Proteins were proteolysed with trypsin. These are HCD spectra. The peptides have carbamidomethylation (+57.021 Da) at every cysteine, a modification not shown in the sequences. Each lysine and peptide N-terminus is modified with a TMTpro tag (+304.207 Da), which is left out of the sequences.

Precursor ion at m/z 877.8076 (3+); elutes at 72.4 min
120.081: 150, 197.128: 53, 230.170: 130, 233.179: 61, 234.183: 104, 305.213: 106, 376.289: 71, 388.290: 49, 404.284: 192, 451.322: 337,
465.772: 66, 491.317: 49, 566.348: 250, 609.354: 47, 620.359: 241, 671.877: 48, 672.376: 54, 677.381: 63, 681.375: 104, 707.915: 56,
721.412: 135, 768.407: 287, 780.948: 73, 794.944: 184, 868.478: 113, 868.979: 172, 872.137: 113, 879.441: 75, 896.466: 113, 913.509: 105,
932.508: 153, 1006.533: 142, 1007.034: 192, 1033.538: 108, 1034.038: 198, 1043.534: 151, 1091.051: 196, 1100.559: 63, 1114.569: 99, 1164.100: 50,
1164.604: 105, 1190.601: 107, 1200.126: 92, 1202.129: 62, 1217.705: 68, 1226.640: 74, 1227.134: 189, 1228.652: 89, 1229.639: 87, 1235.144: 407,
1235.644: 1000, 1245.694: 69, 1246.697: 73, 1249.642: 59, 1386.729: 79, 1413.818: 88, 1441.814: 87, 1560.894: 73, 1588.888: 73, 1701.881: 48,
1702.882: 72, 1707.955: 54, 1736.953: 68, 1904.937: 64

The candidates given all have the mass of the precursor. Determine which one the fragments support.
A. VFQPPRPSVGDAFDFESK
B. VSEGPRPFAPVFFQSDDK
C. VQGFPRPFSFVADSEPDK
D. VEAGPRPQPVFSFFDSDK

Best fit: B
The number of matched b and y ions is 4 for A, 26 for B, 7 for C and 8 for D.

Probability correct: 0.99
Ions assigned:
- y1, 451.32
- y2, 566.35
- y3, 681.38
- y4, 768.41
- y5, 896.47
- y6, 1043.53
- y7, 1190.60
- y9, 1386.73
- y12, 1701.88
- y15++, 1006.53
- y17++, 1114.57
- b1, 404.28
- b2, 491.32
- b3, 620.36
- b4, 677.38
- b6++, 465.77
- b9, 1245.69
- b10++, 671.88
- b11, 1441.81
- b11++, 721.41
- b12, 1588.89
- b12++, 794.94
- b13++, 868.48
- b14++, 932.51
- b16++, 1033.54
- b17++, 1091.05
- y5-NH3, 879.44
- b6-NH3, 913.51
- a1, 376.29
- a9, 1217.71
- a11, 1413.82
- a12, 1560.89
- parent-NH3+++, 872.14
- internal PV, 197.13
- Imm-F, 120.08
- intact tag, 305.21
- b10++ isotope, 672.38
- b13++ isotope, 868.98
- y15++ isotope, 1007.03
- b16++ isotope, 1034.04
- b9 isotope, 1246.70
- y12 isotope, 1702.88